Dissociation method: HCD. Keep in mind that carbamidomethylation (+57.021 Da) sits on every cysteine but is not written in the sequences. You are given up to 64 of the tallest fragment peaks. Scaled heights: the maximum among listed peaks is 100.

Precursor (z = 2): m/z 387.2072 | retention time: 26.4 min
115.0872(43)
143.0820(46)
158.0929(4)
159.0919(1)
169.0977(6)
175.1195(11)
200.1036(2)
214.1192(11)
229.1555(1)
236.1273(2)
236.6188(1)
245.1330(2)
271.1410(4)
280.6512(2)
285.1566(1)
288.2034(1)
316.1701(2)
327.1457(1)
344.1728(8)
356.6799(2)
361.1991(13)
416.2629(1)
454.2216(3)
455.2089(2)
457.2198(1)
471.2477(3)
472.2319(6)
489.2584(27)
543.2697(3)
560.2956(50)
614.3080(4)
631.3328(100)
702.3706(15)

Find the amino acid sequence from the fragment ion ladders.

The 2+ precursor at m/z 387.2072 corresponds to a neutral mass of 772.400 Da.

y ions: C-terminus first, starting mass water plus a proton (19.018):
y1 175.1195: +156.1017 = R
y2 361.1991: +186.0796 = W
y3 489.2584: +128.0593 = Q
y4 560.2956: +71.0372 = A
y5 631.3328: +71.0372 = A
y6 702.3706: +71.0378 = A
MH+ - last y ion: 71.04 = A

The b-ion series, read from the N-terminus, with a start of 1.007 (one proton):
b2 143.0820: +142.0747 = maybe A + A
b3 214.1192: +71.0372 = A
b4 285.1566: +71.0374 = A
MH+ less water exceeds the last b ion by 470.24, corresponding to a stretch of undetermined residues

AAAAQWR is the matched peptide, and its calculated mass is 772.398 Da.

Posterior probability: 0.99
Ion assignments:
mz,ion
115.0872,a2
143.0820,b2
158.0929,y1-NH3
159.0919,Imm-W
175.1195,y1
200.1036,internal AQ
214.1192,b3
271.1410,internal AAQ
280.6512,y4++
285.1566,b4
316.1701,y5++
344.1728,y2-NH3
361.1991,y2
457.2198,internal AAQW
471.2477,y3-H2O
472.2319,y3-NH3
489.2584,y3
543.2697,y4-NH3
560.2956,y4
614.3080,y5-NH3
631.3328,y5
702.3706,y6